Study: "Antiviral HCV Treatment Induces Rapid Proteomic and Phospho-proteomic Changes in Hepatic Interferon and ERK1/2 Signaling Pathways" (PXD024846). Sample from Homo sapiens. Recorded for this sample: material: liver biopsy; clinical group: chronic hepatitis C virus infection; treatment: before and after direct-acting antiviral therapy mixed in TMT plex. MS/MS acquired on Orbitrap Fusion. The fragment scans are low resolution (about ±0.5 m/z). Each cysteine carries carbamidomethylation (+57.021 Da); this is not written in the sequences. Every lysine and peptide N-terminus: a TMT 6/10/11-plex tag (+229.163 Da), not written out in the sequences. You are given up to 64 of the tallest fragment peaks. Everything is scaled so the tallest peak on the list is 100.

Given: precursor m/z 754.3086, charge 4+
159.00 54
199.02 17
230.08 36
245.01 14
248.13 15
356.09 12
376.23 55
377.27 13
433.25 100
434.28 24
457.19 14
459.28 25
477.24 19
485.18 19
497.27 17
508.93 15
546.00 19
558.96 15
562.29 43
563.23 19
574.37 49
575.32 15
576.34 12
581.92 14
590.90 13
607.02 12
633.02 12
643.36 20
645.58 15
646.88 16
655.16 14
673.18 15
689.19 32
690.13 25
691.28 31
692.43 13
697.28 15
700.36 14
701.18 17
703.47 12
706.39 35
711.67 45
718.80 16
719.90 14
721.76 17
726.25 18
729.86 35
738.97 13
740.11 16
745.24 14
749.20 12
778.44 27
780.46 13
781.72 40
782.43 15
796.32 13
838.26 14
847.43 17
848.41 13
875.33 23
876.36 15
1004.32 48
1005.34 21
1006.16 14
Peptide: TEDGGWEWS[+79.9663]DDEFDEESEEGK (highly likely, 95%) or TEDGGWEWSDDEFDEES[+79.9663]EEGK (less likely, 5%)
Positional isomers that this scan does not fully resolve.
Modifications: phosphorylation on S9; Mass error: -0.5 ppm; Matched intensity: 38%; Bonds covered: 8 of 20; Protein match: Serine/threonine-protein kinase OSR1 (OXSR1, O95747); Precursor neutral mass: 3013.205 Da; Order taken from the database: T1-G5, W8-E16
What each peak is (first sequence): 159.00 is imm(W) | 376.23 is y1 | 377.27 is y1+i | 433.25 is y2 | 434.28 is y2+i | 562.29 is y3 | 563.23 is y3+i | 689.19 is b5 | 691.28 is y4 | 692.43 is y4+i | 729.86 is prec-H3PO4^4 | 745.24 is b11-H3PO4^2 | 778.44 is y5 | 875.33 is b6 | 876.36 is b6+i | 1004.32 is b7